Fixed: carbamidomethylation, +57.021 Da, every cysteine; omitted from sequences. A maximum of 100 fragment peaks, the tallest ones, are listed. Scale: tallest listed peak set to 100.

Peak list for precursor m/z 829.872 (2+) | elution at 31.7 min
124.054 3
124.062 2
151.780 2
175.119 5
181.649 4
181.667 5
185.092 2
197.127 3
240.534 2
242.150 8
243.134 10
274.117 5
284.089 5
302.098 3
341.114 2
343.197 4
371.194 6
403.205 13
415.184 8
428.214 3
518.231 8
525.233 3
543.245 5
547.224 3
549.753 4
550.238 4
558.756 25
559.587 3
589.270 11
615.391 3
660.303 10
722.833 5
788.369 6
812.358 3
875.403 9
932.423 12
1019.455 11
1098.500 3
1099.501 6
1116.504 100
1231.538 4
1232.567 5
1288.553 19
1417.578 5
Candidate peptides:
* GALEGDPSGSQAADNNR	0.99
Mods: none; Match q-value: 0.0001; Protein match: Urease subunit alpha (ureC, P9WFF1); Residues: 393-409; Protein's organism: Mycobacterium tuberculosis; Neutral mass: 1657.729 Da; Residues the ladder does not order: G1-L3
Fragment assignments: 175.119 -> y_1; 403.205 -> y_3; 518.231 -> y_4; 589.270 -> y_5; 660.303 -> y_6; 788.369 -> y_7; 875.403 -> y_8; 932.423 -> y_9; 1019.455 -> y_10; 1116.504 -> y_11; 558.756 -> y_11++; 1231.538 -> y_12; 1288.553 -> y_13; 1417.578 -> y_14; 242.150 -> b_3; 371.194 -> b_4; 428.214 -> b_5; 543.245 -> b_6; 1098.500 -> y_11-H2O; 549.753 -> y_11-H2O++; 550.238 -> y_11-NH3++; 525.233 -> b_6-H2O; 343.197 -> a_4; 185.092 -> int(PS); 243.134 -> int(LE); 284.089 -> int(EGD-H2O); 302.098 -> int(EGD); 415.184 -> int(LEGD)

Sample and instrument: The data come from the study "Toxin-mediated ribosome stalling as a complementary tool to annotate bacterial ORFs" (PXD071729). Sample: Mycobacterium tuberculosis H37Rv. Protease for the digest: trypsin. MS used: Orbitrap Eclipse.